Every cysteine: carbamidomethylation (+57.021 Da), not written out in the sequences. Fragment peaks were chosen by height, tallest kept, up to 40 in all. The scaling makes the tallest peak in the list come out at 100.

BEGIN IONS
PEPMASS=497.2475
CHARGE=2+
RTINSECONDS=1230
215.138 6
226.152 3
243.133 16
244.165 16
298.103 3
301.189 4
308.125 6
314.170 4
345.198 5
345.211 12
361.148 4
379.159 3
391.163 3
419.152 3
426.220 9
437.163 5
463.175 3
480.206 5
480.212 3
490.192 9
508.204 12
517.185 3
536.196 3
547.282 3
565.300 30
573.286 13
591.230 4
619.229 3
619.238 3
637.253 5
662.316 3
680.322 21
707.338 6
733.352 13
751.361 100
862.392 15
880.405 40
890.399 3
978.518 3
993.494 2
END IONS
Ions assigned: 244.165 = y2, 345.211 = y3, 565.300 = y5, 680.322 = y6, 751.361 = y7, 880.405 = y8, 243.133 = b2, 314.170 = b3, 226.152 = y2-H2O, 547.282 = y5-H2O, 662.316 = y6-H2O, 733.352 = y7-H2O, 862.392 = y8-H2O, 215.138 = a2, 437.163 = int DGYT
Peptide candidates:
* LEADGYTPK	confident, 99%
PTMs: none; Formula: C44H68N10O16; Precursor mass error: -1.0 ppm; Matched intensity: 71%; Bond coverage: 6 of 8; Species: Caulobacter vibrioides; Specificity: one end was not made by the enzyme; Order not shown by the fragments: G5-Y6, P8-K9

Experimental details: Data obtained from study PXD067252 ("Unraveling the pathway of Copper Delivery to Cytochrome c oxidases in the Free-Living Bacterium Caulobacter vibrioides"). Organism: Caulobacter vibrioides NA1000. Experimental condition: strain: NA1000; material: whole cells. Proteins were subjected to digestion with trypsin. Data acquired on timsTOF Pro.